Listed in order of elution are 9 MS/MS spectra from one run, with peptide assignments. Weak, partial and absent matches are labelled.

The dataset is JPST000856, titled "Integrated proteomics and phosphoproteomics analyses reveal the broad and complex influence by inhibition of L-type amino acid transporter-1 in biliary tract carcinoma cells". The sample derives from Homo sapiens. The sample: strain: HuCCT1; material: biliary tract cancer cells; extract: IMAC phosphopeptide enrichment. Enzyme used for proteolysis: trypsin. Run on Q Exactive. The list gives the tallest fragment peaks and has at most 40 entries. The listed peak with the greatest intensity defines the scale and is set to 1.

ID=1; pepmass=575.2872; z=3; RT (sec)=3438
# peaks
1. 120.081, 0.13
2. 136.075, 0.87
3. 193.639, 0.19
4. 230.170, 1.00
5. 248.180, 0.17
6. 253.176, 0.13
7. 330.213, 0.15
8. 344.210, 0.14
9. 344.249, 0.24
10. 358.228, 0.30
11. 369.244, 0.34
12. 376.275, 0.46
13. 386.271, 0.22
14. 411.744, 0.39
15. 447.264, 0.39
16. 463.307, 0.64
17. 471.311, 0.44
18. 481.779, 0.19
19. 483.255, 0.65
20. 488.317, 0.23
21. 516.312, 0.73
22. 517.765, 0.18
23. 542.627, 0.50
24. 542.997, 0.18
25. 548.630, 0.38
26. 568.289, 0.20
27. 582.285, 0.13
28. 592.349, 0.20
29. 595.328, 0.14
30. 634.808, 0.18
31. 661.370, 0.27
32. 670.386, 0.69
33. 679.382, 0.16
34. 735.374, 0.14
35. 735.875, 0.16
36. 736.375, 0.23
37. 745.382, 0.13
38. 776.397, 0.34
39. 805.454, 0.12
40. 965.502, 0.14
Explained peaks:
120.08  immonium F
136.08  immonium Y
193.64  b1++
230.17  cleaved tag
344.21  b4++
376.28  y1
386.27  b1
463.31  y2
483.26  b6++
516.31  b2-NH3
517.77  b7-H3PO4++
542.63  parent-H3PO4+++
582.29  b8-H3PO4++
592.35  y3
661.37  y4-H3PO4
670.39  b4-NH3
776.40  y5-H3PO4
965.50  b6
Proposed peptide: [TMT6plex]-RFPGYDS[Phospho]ESK[TMT6plex] [secure]
Intensity explained: 60%; Backbone bonds with an ion: 6 of 9

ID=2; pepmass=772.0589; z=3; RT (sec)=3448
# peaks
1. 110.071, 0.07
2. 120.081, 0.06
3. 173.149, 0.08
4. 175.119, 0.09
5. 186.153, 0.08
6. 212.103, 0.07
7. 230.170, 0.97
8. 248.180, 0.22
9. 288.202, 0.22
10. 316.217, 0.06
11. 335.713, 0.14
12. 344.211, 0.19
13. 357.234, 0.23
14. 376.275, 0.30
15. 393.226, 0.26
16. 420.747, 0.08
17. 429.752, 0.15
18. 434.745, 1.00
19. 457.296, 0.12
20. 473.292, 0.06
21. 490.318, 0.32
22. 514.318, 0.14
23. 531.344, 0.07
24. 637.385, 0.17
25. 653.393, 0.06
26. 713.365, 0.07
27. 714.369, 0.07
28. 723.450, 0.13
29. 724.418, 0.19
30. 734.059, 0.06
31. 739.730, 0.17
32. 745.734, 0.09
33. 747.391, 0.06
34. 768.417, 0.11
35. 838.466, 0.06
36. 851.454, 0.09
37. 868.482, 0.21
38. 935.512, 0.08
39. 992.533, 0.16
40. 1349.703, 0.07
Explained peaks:
120.08  immonium F
212.10  internal PN
230.17  cleaved tag
316.22  a1
335.71  b4++
344.21  b1
376.28  y1
393.23  b5++
434.75  b6-H3PO4++
457.30  b2
473.29  y2-NH3
490.32  y2
514.32  b3
637.39  y3
653.39  b4-NH3
724.42  y4
768.42  b5-NH3
838.47  y5
868.48  b6-H3PO4
935.51  y6
992.53  y7
Proposed peptide: [TMT6plex]-NIGRDT[Phospho]PTSAGPNSFNK[TMT6plex] [secure]
Intensity explained: 69%; Backbone bonds with an ion: 12 of 16

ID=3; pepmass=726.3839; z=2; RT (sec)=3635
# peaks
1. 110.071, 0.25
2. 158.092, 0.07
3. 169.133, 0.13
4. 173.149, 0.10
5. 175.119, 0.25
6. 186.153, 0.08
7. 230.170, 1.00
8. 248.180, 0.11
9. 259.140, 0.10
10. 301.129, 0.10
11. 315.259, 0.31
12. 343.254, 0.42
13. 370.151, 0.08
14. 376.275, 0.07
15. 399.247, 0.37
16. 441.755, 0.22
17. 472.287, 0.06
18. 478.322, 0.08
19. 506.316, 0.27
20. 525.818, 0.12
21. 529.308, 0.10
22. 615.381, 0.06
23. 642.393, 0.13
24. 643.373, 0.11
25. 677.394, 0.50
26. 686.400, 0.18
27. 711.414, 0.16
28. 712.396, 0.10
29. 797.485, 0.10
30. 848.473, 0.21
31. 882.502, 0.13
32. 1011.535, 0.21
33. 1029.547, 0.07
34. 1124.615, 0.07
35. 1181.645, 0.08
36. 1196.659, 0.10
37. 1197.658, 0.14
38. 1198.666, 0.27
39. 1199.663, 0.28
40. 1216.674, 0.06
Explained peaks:
110.07  immonium H
158.09  y1-NH3
175.12  y1
230.17  cleaved tag
259.14  y2-NH3
301.13  internal YH
315.26  a1
343.25  b1
441.76  b6-H3PO4++
472.29  y4
478.32  a2
506.32  b2
529.31  y5
615.38  a3
642.39  y6
643.37  b3
677.39  parent-H3PO4++
711.41  y7-H3PO4
712.40  b4-H3PO4
848.47  y8-H3PO4
882.50  b6-H3PO4
1011.54  y9-H3PO4
Proposed peptide: [TMT6plex]-LYHS[Phospho]LGPVTR [secure]
Intensity explained: 67%; Backbone bonds with an ion: 7 of 9

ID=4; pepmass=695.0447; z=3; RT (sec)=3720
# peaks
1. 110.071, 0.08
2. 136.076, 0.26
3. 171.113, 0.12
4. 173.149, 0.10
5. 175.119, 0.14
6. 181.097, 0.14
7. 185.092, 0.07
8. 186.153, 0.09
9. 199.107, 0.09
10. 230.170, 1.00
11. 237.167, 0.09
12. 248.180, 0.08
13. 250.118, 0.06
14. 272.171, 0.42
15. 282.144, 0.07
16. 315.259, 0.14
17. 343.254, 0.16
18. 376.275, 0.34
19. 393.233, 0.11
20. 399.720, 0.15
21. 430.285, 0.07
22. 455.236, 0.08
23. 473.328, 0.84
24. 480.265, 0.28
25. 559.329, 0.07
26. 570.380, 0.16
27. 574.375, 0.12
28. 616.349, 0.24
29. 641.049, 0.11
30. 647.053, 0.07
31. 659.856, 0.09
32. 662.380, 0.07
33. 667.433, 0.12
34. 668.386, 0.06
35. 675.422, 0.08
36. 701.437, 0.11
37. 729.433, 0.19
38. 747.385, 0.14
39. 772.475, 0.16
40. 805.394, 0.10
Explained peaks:
230.17  cleaved tag
237.17  y2++
315.26  a1
343.25  b1
376.28  y1
430.29  b2
473.33  y2
570.38  y3
659.86  b8-H3PO4++
662.38  parent-H3PO4+++
667.43  y4
805.39  b5
Proposed peptide: [TMT6plex]-LSMEDSK[TMT6plex]S[Phospho]PPPK[TMT6plex] [uncertain]; [TMT6plex]-LSMEDS[Phospho]K[TMT6plex]SPPPK[TMT6plex] [uncertain]
The doubt is over which residue is modified.

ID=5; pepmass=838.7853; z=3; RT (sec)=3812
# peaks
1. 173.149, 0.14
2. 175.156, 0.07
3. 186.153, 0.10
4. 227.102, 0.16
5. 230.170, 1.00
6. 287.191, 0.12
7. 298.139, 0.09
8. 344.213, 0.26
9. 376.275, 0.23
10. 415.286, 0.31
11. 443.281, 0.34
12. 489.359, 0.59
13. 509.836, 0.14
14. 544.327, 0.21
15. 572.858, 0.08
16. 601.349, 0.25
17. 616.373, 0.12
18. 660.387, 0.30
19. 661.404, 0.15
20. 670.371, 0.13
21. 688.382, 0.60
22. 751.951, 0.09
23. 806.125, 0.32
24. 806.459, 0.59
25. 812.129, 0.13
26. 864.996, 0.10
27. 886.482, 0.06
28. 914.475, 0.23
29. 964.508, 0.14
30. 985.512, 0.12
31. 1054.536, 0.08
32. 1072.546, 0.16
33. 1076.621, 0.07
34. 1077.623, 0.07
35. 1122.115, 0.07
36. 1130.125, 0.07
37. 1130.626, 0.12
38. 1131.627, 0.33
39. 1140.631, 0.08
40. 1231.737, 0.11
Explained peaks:
227.10  internal PE
230.17  cleaved tag
287.19  b1
298.14  internal PEA
344.21  b2
376.28  y1
415.29  a3
443.28  b3
489.36  y2
509.84  y5++
544.33  b4
572.86  y7-H3PO4++
601.35  b5
616.37  y8-H3PO4++
660.39  a6
661.40  y4
670.37  b6-H2O
688.38  b6
751.95  y11-H3PO4++
806.13  parent-H3PO4+++
806.46  parent-H3PO4+++ isotope
865.00  y13-H3PO4++
886.48  a8
914.48  b8
964.51  b17-H3PO4++
985.51  b9
1054.54  b10-H2O
1072.55  b10
1231.74  y8-H3PO4
Proposed peptide: [TMT6plex]-GGVTGSPEASISGS[Phospho]K[TMT6plex]GDLK[TMT6plex] [probable]; [TMT6plex]-GGVTGSPEASIS[Phospho]GSK[TMT6plex]GDLK[TMT6plex] [outside chance]
The doubt is over which residue is modified.
Intensity explained: 85%; Backbone bonds with an ion: 13 of 18

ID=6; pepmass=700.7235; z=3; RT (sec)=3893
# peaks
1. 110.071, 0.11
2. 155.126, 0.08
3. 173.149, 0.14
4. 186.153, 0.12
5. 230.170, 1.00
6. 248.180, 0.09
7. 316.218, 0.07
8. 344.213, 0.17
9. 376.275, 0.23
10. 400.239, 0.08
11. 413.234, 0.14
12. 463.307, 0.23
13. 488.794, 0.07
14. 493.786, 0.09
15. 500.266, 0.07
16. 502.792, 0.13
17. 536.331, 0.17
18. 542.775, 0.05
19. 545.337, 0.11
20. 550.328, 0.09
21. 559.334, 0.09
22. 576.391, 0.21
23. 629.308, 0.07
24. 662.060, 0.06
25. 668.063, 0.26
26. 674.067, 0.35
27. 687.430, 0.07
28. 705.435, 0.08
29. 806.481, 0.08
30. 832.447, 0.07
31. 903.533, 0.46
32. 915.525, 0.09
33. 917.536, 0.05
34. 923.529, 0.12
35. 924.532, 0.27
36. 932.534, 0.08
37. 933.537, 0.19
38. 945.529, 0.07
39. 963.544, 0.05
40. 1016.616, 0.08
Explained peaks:
230.17  cleaved tag
316.22  a1
344.21  b1
376.28  y1
413.23  b2-H3PO4
463.31  y2
493.79  b5-H3PO4++
500.27  b3-H3PO4
542.78  b5++
550.33  b6-H3PO4++
576.39  y3
629.31  b4-H3PO4
668.06  parent-H3PO4+++
705.44  y4
806.48  y5
903.53  y6
1016.62  y7
Proposed peptide: [TMT6plex]-NS[Phospho]SEK[TMT6plex]LPTELSK[TMT6plex] [favoured]; [TMT6plex]-NSS[Phospho]EK[TMT6plex]LPTELSK[TMT6plex] [outside chance]
The doubt is over which residue is modified.

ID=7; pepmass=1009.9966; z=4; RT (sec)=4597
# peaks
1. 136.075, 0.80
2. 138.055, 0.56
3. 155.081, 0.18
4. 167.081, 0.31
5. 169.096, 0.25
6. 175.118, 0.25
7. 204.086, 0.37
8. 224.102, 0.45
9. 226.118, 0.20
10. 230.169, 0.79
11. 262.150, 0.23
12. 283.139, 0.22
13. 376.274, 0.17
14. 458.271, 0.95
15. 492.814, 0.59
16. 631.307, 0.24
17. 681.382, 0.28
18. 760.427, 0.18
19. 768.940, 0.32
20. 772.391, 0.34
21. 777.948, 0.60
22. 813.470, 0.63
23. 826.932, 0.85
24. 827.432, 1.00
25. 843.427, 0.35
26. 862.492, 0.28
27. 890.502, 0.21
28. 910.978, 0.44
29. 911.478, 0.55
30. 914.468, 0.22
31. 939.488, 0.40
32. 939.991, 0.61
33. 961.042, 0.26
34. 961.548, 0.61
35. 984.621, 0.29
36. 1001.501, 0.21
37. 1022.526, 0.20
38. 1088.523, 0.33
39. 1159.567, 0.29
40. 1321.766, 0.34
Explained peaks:
136.08  immonium Y
155.08  internal GP
169.10  internal PA
175.12  y1
226.12  internal PAG
230.17  cleaved tag
262.15  y2
458.27  y4
492.81  b5-H3PO4++
681.38  b8-H2O++
772.39  y8-H3PO4
777.95  b11-H3PO4++
826.93  b11++
827.43  b11++ isotope
843.43  y9-H3PO4
890.50  b14-H3PO4++
910.98  b13++
911.48  b13++ isotope
914.47  y10-H3PO4
939.49  b14++
939.99  b14++ isotope
984.62  b5-H3PO4
1001.50  y11-H3PO4
1022.53  b16-H2O++
1088.52  y12-H3PO4
1159.57  y13-H3PO4
Proposed peptide: [TMT6plex]-INK[TMT6plex]TS[Phospho]PVTASDPAGPSYAAATLQASSAASSAS[Phospho]PVSR [uncertain]; [TMT6plex]-INK[TMT6plex]TS[Phospho]PVTASDPAGPSYAAATLQASSAAS[Phospho]SASPVSR [outside chance]; [TMT6plex]-INK[TMT6plex]TS[Phospho]PVTASDPAGPSYAAATLQASSAASS[Phospho]ASPVSR [outside chance]; [TMT6plex]-INK[TMT6plex]T[Phospho]SPVTASDPAGPSYAAATLQASSAASSAS[Phospho]PVSR [outside chance]
The doubt is over which residue is modified.

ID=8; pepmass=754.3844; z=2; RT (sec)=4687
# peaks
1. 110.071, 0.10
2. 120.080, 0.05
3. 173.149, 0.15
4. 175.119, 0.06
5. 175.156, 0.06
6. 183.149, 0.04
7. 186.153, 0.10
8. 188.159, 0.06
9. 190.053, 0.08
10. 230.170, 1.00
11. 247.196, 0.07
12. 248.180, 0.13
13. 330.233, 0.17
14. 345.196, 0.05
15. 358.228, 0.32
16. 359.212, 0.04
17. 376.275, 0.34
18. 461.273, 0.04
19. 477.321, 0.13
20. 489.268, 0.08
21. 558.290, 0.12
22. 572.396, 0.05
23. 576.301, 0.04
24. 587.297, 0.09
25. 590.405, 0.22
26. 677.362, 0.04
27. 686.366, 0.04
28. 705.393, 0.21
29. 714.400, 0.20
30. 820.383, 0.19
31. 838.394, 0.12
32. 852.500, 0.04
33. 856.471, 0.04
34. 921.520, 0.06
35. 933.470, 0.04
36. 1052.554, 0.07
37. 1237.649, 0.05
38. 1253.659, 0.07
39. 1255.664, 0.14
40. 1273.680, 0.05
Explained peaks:
120.08  immonium F
230.17  cleaved tag
330.23  a1
358.23  b1
376.28  y1
461.27  a2
477.32  y2
489.27  b2
558.29  b3-H3PO4
572.40  y3-H2O
590.41  y3
705.39  parent-H3PO4++
820.38  b5-H3PO4
852.50  y5
921.52  y6-H3PO4
933.47  b6-H3PO4
1052.55  y7-H3PO4
Proposed peptide: [TMT6plex]-QMS[Phospho]FDLTK[TMT6plex] [secure]
Intensity explained: 63%; Backbone bonds with an ion: 6 of 7

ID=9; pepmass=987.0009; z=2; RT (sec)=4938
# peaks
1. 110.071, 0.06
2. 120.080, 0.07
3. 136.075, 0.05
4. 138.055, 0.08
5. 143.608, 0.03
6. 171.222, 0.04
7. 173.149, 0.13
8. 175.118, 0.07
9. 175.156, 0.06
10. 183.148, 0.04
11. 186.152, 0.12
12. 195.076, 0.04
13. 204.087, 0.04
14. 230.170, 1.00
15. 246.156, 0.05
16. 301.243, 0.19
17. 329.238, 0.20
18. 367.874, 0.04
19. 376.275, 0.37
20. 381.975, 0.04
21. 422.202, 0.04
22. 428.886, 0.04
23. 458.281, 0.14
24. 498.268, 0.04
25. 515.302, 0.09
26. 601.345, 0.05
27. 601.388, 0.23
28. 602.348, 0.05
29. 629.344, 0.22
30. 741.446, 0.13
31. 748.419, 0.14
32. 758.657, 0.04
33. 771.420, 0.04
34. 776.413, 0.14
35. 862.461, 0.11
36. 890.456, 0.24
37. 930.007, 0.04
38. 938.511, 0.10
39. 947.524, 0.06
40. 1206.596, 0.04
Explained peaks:
120.08  immonium F
230.17  cleaved tag
301.24  a1
329.24  b1
376.28  y1
458.28  b2
515.30  b3
601.39  y3
629.34  b4
741.45  y5-H3PO4
748.42  a5
776.41  b5
862.46  a6
890.46  b6
Proposed peptide: [TMT6plex]-VEGNFNPFAS[Phospho]PQK[TMT6plex] [secure]
Intensity explained: 69%; Backbone bonds with an ion: 8 of 12